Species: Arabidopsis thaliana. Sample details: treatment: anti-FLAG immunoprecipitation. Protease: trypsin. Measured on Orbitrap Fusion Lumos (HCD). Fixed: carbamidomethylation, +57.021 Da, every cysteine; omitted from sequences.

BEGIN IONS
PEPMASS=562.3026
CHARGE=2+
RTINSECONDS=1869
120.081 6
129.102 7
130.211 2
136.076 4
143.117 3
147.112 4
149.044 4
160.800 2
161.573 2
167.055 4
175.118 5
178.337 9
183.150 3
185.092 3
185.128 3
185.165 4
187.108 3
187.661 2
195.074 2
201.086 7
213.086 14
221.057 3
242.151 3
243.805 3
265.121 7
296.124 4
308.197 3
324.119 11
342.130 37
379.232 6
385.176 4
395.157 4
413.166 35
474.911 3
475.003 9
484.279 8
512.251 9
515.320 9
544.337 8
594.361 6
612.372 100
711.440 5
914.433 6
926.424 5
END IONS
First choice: (-17.03)-QTEAVPPIASK (99%)
Modified residues: cyclisation to pyroglutamate on the N-terminus | Elemental formula: C50H82N12O17 | Explained intensity: 67% | Bond coverage: 6 of 10 | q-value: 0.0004 | Source protein: Probable elongation factor 1-gamma 1 (At1g09640, O04487) | Species: Arabidopsis thaliana | Measured neutral mass: 1122.591 Da | Order not fixed by the main ion series: Q1-T2, P7-S10
Fragment annotation: 129.102 = y1-H2O; 147.112 = y1; 185.092 = a2; 185.128 = int(IA); 195.074 = b2-H2O; 201.086 = int(EA); 213.086 = b2; 308.197 = int(PPI); 324.119 = b3-H2O; 342.130 = b3; 379.232 = int(PPIA); 395.157 = b4-H2O; 413.166 = b4; 515.320 = y5; 594.361 = y6-H2O; 612.372 = y6; 711.440 = y7